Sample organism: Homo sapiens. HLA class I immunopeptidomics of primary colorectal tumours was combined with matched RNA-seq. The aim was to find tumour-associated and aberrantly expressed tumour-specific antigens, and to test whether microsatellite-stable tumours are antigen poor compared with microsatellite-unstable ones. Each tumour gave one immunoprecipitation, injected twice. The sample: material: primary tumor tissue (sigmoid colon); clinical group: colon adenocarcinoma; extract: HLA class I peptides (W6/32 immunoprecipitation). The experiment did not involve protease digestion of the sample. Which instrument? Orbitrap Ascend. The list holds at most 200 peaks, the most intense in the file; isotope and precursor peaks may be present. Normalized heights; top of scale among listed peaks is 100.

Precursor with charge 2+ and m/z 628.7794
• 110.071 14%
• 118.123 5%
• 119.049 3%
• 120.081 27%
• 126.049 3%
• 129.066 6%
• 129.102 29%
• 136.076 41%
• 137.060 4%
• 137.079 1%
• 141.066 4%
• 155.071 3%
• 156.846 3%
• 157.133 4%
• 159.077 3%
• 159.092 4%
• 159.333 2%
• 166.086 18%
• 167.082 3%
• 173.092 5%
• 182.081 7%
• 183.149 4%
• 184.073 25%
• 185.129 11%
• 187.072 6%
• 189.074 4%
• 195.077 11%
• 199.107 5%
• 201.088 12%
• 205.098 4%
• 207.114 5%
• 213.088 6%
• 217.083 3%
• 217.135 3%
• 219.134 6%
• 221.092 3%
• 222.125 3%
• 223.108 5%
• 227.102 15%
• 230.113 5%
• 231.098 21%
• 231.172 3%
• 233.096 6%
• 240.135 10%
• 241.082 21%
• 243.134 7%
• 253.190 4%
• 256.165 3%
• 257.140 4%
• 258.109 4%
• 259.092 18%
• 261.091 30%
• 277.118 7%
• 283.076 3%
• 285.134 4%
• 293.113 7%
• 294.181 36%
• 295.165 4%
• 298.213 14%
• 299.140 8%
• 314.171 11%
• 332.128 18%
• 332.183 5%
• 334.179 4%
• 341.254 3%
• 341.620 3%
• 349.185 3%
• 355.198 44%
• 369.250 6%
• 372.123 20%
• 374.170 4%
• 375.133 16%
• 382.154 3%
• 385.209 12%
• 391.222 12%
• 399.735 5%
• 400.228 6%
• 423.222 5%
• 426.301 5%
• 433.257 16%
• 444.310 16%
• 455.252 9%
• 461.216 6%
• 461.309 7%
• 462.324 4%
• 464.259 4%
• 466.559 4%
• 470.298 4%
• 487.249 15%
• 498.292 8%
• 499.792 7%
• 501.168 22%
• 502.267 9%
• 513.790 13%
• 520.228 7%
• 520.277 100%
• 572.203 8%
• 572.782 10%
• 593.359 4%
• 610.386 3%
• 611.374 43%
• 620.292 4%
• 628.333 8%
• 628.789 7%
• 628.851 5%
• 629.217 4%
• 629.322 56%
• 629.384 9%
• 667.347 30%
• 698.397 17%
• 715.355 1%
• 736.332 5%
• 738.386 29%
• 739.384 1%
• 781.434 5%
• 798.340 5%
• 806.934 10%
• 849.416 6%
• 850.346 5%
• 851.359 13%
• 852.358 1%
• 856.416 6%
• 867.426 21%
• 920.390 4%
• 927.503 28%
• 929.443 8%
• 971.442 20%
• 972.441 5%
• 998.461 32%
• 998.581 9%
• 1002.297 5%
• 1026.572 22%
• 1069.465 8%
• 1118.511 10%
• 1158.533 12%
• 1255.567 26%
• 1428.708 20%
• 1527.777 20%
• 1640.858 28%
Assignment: EEMEAFPEKF 99%
Molecular formula: C57H81N11O19S | Calculated mass: 1255.5431 Da | Mass error: +0.9 ppm | Cleavages seen: 8 of 9 | Source protein: Proteasome assembly chaperone 4 (PSMG4, Q5JS54) | Species: Homo sapiens | Observed mass: 1255.544 Da | Order taken from the database: none
Identified fragments:
120.081 → imm. F
166.086 → y1+
231.098 → a2+
241.082 → b2-H2O+
259.092 → b2+
294.181 → y2+
332.128 → int(MEA)
334.179 → y5++
355.198 → int(PEK)
372.123 → b3-H2O+
374.170 → int(FPE)
423.222 → y3+
501.168 → b4-H2O+
502.267 → y4-H2O+
520.277 → y4+
572.203 → b5-H2O+
667.347 → y5+
738.386 → y6+
739.384 → y6+ iso1
849.416 → y7-H2O+
867.426 → y7+
998.461 → y8+